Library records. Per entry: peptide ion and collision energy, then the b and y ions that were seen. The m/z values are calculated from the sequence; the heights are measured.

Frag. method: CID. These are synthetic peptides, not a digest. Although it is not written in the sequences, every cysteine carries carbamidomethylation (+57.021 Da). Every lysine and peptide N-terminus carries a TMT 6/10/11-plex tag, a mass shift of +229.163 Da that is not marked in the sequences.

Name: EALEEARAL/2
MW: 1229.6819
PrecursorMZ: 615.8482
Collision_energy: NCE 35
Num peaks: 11
203.14 2 y_2
359.21 15 b_1
430.25 99 b_2
514.78 65 b_7^2
543.33 17 b_3
550.30 14 b_8^2
559.32 82 y_5
672.38 39 b_4
688.36 6 y_6
801.45 100 y_7
872.46 32 b_6

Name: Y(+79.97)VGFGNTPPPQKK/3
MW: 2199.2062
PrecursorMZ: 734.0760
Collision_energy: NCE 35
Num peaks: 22
376.28 13 y_1
473.20 8 b_1
479.83 14 y_4^2
528.35 33 y_5^2
572.27 5 b_2
576.88 100 y_6^2
627.40 14 y_7^2
629.29 8 b_3
684.42 7 y_8^2
712.93 19 y_9^2
776.36 11 b_4
786.47 6 y_10^2
814.98 5 y_11^2
833.38 6 b_5
861.59 4 y_3
864.51 6 y_12^2
912.98 7 b_12^2
947.42 15 b_6
958.64 14 y_4
1048.47 7 b_7
1055.70 23 y_5
1152.75 9 y_6

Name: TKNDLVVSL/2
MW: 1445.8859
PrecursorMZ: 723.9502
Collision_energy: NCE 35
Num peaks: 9
459.28 36 b_4^2
515.82 16 b_5^2
565.35 54 b_6^2
614.89 100 b_7^2
658.40 37 b_8^2
917.55 3 b_4
1030.63 2 b_5
1129.70 4 b_6
1228.77 1 b_7

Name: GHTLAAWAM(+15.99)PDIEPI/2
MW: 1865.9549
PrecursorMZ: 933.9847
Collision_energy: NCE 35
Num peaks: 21
358.20 1 y_3
483.77 2 b_7^2
519.29 7 b_8^2
592.81 18 b_9^2
638.38 4 b_4
683.36 13 y_6
698.85 20 b_11^2
709.42 8 b_5
755.39 20 b_12^2
780.46 15 b_6
819.91 100 b_13^2
830.40 3 y_7
868.44 8 b_14^2
901.43 13 y_8
966.54 13 b_7
1037.57 16 b_8
1087.51 3 y_9
1184.61 54 b_9
1396.69 3 b_11
1509.77 6 b_12
1638.81 11 b_13

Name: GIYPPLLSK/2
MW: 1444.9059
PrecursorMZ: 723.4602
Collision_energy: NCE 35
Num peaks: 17
287.19 12 b_1
376.28 7 y_1
393.77 1 y_5^2
400.28 33 b_2
442.29 8 y_6^2
463.31 14 y_2
563.34 65 b_3
576.39 10 y_3
660.39 4 b_4
689.48 7 y_4
786.53 17 y_5
870.53 7 b_6
883.58 100 y_6
983.61 7 b_7
1046.64 28 y_7
1070.64 3 b_8
1159.73 2 y_8

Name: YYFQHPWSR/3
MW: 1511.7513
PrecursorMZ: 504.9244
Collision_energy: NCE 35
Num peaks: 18
175.12 1 y_1
262.15 3 y_2
273.15 13 y_4^2
341.67 9 y_5^2
393.23 2 b_1
448.23 10 y_3
479.24 1 y_7^2
484.75 38 b_5^2
533.27 1 b_6^2
545.28 100 y_4
556.30 14 b_2
626.31 1 b_7^2
669.83 3 b_8^2
682.34 12 y_5
703.37 11 b_3
810.40 1 y_6
831.42 45 b_4
968.48 5 b_5

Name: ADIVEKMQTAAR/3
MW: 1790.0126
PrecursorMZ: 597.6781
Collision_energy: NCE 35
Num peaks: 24
175.12 7 y_1
246.16 2 y_2
301.21 7 b_1
317.19 4 y_3
339.17 2 y_6^2
416.23 67 b_2
418.24 11 y_4
517.80 48 y_7^2
529.32 20 b_3
546.30 10 y_5
557.85 36 b_6^2
582.32 29 y_8^2
623.37 27 b_7^2
628.39 16 b_4
631.86 18 y_9^2
677.34 7 y_6
687.40 38 b_8^2
688.40 83 y_10^2
737.92 33 b_9^2
745.91 28 y_11^2
757.43 18 b_5
773.44 57 b_10^2
808.96 100 b_11^2
1163.64 1 y_8

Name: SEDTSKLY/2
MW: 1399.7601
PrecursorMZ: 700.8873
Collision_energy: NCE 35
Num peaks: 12
317.20 6 b_1
446.24 13 b_2
553.81 66 b_6^2
561.27 100 b_3
610.35 91 b_7^2
652.42 7 y_3
662.32 8 b_4
739.46 8 y_4
749.35 5 b_5
840.50 97 y_5
955.53 17 y_6
1084.57 11 y_7

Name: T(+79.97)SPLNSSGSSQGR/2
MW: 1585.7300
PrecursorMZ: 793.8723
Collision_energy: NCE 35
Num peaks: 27
232.14 1 y_2
360.20 3 y_3
383.18 2 y_8^2
411.18 31 b_1
447.23 6 y_4
496.74 3 y_10^2
498.22 9 b_2
534.26 4 y_5
545.27 2 y_11^2
588.78 2 y_12^2
591.28 13 y_6
595.27 4 b_3
678.32 18 y_7
708.35 7 b_4
765.35 20 y_8
822.40 12 b_5
879.39 11 y_9
909.43 2 b_6
992.48 9 y_10
996.46 1 b_7
1053.48 4 b_8
1089.53 70 y_11
1140.51 6 b_9
1176.56 100 y_12
1227.55 1 b_10
1355.60 2 b_11
1412.63 2 b_12

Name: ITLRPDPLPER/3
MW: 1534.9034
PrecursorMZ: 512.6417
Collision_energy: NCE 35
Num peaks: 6
175.12 1 y_1
357.25 3 b_4^2
463.29 100 b_6^2
568.36 2 b_8^2
611.35 32 y_5
681.40 8 b_10^2

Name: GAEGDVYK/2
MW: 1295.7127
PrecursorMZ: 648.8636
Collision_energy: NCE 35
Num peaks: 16
287.19 8 b_1
358.23 11 b_2
376.28 27 y_1
377.22 5 y_4^2
487.27 31 b_3
505.77 1 y_7^2
539.34 27 y_2
544.29 9 b_4
638.41 67 y_3
659.32 100 b_5
753.43 7 y_4
758.39 21 b_6
810.46 35 y_5
921.45 21 b_7
939.50 20 y_6
1010.54 6 y_7

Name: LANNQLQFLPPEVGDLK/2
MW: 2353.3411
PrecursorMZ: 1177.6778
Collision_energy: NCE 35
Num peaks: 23
376.28 2 y_1
489.36 15 y_2
528.33 1 b_3
604.39 1 y_3
642.38 3 b_4
661.41 5 y_4
760.48 5 y_5
770.44 7 b_5
883.52 9 b_6
889.52 4 y_6
986.57 7 y_7
1011.58 16 b_7
1083.62 100 y_8
1158.65 21 b_8
1196.71 8 y_9
1271.73 70 b_9
1343.78 6 y_10
1368.78 1 b_10
1471.84 2 y_11
1584.92 2 y_12
1594.88 1 b_12
1693.95 1 b_13
1866.00 3 b_15